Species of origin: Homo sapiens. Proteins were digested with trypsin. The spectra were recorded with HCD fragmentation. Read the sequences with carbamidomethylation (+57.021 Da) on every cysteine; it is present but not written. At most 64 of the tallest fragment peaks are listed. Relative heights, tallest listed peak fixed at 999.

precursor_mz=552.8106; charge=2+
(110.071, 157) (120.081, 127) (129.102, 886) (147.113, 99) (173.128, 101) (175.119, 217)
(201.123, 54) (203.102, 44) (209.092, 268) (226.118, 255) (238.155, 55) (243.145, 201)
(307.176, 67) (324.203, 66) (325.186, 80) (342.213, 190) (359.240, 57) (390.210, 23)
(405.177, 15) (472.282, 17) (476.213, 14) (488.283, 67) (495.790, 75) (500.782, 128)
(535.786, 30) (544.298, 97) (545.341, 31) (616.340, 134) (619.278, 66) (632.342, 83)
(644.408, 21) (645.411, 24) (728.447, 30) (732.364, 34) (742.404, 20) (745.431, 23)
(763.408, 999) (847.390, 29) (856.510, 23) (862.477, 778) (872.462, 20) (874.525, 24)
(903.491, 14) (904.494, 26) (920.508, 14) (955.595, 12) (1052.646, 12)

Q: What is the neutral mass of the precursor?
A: The m/z less the proton mass (1.00728), all multiplied by 2, is 1103.607 Da.

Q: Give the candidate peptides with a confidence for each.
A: NKVFQEALR
Posterior probability: 99%
Close rivals: none found

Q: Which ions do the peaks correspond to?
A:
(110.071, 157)[n/a] (120.081, 127)[immonium F] (129.102, 886)[n/a] (147.113, 99)[n/a] (173.128, 101)[n/a] (175.119, 217)[y1]
(201.123, 54)[n/a] (203.102, 44)[n/a] (209.092, 268)[n/a] (226.118, 255)[b2-NH3] (238.155, 55)[n/a] (243.145, 201)[b2]
(307.176, 67)[n/a] (324.203, 66)[b3-H2O] (325.186, 80)[b3-NH3] (342.213, 190)[b3] (359.240, 57)[y3] (390.210, 23)[n/a]
(405.177, 15)[internal FQE] (472.282, 17)[n/a] (476.213, 14)[internal FQEA] (488.283, 67)[y4] (495.790, 75)[y8++] (500.782, 128)[n/a]
(535.786, 30)[n/a] (544.298, 97)[prec-NH3++] (545.341, 31)[n/a] (616.340, 134)[y5] (619.278, 66)[n/a] (632.342, 83)[n/a]
(644.408, 21)[n/a] (645.411, 24)[n/a] (728.447, 30)[n/a] (732.364, 34)[n/a] (742.404, 20)[n/a] (745.431, 23)[n/a]
(763.408, 999)[y6] (847.390, 29)[n/a] (856.510, 23)[n/a] (862.477, 778)[y7] (872.462, 20)[n/a] (874.525, 24)[n/a]
(903.491, 14)[n/a] (904.494, 26)[n/a] (920.508, 14)[n/a] (955.595, 12)[n/a] (1052.646, 12)[n/a]

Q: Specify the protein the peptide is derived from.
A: Protein unc-45 homolog A (UNC45A, Q9H3U1), residues 125 to 133.

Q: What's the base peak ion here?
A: The peak at m/z 763.408 is y6: the last 6 residues (FQEALR), charge 1+.

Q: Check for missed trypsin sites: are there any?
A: Yes: after K2 (1 in all).

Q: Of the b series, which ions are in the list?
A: b2 and b3.